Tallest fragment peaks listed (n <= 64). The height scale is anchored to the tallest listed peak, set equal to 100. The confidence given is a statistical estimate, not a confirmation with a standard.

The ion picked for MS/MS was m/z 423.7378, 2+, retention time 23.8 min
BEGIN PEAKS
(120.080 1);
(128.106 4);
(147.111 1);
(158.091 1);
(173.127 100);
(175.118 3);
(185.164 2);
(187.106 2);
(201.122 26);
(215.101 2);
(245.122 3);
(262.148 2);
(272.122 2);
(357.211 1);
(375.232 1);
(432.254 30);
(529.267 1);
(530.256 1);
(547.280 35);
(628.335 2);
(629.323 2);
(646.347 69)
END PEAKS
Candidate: SIVDGLSR, firm
Calculated monoisotopic mass: 845.4607 Da; Intensity explained: 97%; Backbone bonds with an ion: 6 of 7; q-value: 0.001; Neutral mass: 845.461 Da; Order not fixed by the main ion series: S1-I2
Peak labels:
| m/z | ion |
|---|---|
| 158.091 | y1-NH3 |
| 173.127 | a2 |
| 175.118 | y1 |
| 187.106 | int VD-CO |
| 201.122 | b2 |
| 215.101 | int VD |
| 245.122 | y2-NH3 |
| 262.148 | y2 |
| 272.122 | int VDG |
| 375.232 | y3 |
| 432.254 | y4 |
| 529.267 | y5-H2O |
| 530.256 | y5-NH3 |
| 547.280 | y5 |
| 628.335 | y6-H2O |
| 629.323 | y6-NH3 |
| 646.347 | y6 |

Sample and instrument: Proteolysis: trypsin. Note that the data were acquired on Orbitrap Exploris 480 with HCD fragmentation.